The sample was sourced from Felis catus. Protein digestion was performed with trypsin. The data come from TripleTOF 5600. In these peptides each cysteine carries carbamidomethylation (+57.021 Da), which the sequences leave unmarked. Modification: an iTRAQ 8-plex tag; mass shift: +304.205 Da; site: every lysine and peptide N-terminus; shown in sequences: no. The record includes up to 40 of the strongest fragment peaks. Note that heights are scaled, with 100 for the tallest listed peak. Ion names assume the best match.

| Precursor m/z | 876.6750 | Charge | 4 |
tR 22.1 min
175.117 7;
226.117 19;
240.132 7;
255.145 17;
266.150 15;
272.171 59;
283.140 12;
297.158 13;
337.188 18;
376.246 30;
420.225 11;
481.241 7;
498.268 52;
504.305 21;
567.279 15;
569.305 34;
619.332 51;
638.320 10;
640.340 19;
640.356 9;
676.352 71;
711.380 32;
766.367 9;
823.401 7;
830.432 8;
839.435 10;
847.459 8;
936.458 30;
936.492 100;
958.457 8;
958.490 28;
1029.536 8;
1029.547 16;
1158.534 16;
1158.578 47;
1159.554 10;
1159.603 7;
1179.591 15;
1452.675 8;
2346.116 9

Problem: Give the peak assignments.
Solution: 175.117 -> y1 +R, 272.171 -> y2 +P, 498.268 -> y4 +PE, 569.305 -> y5 +A, 640.340 -> y6 +A, 711.380 -> y7 +A, 839.435 -> y8 +Q, 420.225 -> y8^2+, 936.492 -> y9 +P, 1179.591 -> y11 +NE, 1452.675 -> y14 +GSE, 2346.116 -> y24, 376.246 -> b1 +A, 504.305 -> b2 +Q, 619.332 -> b3 +D, 676.352 -> b4 +G, 830.432 -> b6 +PG, 958.490 -> b7 +Q, 1029.536 -> b8 +A, 1158.578 -> b9 +E, 255.145 -> y2-NH3, 481.241 -> y4-NH3, 226.117 -> int(PQ), 266.150 -> int(PPA), 283.140 -> int(PGQ), 297.158 -> int(PQA), 337.188 -> int(PPAA), 567.279 -> int(PPAATE)

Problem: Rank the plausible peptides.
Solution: AQDGPGQAEPPAATEAQGAGSENEPQAAAPEPR (prob. 99%)

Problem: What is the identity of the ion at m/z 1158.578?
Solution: The peak at m/z 1158.578 belongs to b9, i.e. the first 9 residues (AQDGPGQAE), charge 1+.

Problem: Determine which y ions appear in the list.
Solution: y1, y2, y4, y5, y6, y7, y8, y9, y11, y14 and y24.

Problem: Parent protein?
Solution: Na(+)/H(+) exchange regulatory cofactor NHE-RF (SLC9A3R1, A0ABI8AF27), residues 113 to 145.

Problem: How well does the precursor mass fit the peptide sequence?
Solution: Against the calculated m/z of 876.6699, the error is +5.9 ppm.